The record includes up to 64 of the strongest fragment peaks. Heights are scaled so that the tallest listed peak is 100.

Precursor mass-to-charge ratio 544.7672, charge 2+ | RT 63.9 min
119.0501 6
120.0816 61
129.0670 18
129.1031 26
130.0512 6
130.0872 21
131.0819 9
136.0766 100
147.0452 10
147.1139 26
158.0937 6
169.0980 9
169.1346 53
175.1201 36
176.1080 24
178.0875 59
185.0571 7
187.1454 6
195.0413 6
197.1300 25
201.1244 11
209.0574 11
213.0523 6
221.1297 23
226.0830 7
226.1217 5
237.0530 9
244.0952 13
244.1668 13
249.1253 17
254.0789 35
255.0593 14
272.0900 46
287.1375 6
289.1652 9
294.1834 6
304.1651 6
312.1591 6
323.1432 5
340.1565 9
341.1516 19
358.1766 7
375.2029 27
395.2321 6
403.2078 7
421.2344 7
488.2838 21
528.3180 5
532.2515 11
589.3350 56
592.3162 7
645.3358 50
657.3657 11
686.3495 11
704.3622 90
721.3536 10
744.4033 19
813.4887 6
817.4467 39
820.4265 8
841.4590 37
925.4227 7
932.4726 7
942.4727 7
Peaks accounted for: y_1 = 175.1201, y_2 = 304.1651, y_3 = 375.2029, y_4 = 488.2838, y_5 = 589.3350, y_6 = 704.3622, y_7 = 817.4467, y_8 = 932.4726, b_2 = 272.0900, y_1-NH3 = 158.0937, y_2-NH3 = 287.1375, y_3-NH3 = 358.1766, y_6-H2O = 686.3495, b_2-H2O = 254.0789, b_2-NH3 = 255.0593, a_1 = 129.0670, a_2 = 244.0952
Top hit: [Acetyl]-NDLDTLAER
Probability: 0.85
Chemical formula: C44H73N13O19
Precursor mass error: +4.8 ppm
Share of listed intensity explained: 35%
Cleavages seen: 8 of 8
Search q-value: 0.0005

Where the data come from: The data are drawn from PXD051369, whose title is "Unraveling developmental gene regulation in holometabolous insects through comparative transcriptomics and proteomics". Sample source (organism): Bombyx mori. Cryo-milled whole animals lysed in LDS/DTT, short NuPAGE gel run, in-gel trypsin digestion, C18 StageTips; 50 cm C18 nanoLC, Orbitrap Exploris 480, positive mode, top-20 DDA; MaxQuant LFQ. The sample: material: whole animal; time: egg, freshly laid (white); stage: egg. Digestion was done with trypsin. The peptide ions were fragmented by HCD; the mass spectrometer was Orbitrap Exploris 480.